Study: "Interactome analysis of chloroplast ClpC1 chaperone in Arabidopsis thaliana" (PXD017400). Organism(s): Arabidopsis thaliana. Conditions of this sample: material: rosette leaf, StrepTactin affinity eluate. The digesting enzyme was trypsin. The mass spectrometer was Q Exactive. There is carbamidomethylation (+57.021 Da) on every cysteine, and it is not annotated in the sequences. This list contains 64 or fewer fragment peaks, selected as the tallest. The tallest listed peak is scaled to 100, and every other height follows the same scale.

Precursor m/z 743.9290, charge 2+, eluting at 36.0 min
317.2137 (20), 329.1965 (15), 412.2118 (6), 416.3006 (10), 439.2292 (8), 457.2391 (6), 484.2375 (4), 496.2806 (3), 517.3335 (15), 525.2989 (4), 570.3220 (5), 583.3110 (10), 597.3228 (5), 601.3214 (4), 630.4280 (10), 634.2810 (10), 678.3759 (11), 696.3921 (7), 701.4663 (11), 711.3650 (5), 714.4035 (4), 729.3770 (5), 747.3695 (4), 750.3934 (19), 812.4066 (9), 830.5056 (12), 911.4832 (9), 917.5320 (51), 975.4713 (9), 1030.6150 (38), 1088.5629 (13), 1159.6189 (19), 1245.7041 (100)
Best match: IQSQLSEALTVIGK
Conf.: 99%
Monoisotopic mass: 1485.8403 Da
Precursor error: +2.1 ppm
Matched intensity: 62%
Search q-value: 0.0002
Measured neutral mass: 1485.843 Da
Order not shown by the fragments: I1-Q2, S3-Q4, T10-V11, I12-K14
Assigned peaks: 1245.7041: y(12), 917.5320: y(9), 1030.6150: y(10), 317.2137: y(3), 517.3335: y(5), 830.5056: y(8), 678.3759: y(13)-H2O++, 701.4663: y(7), 630.4280: y(6), 439.2292: b(4)-H2O, 457.2391: b(4), 570.3220: b(5)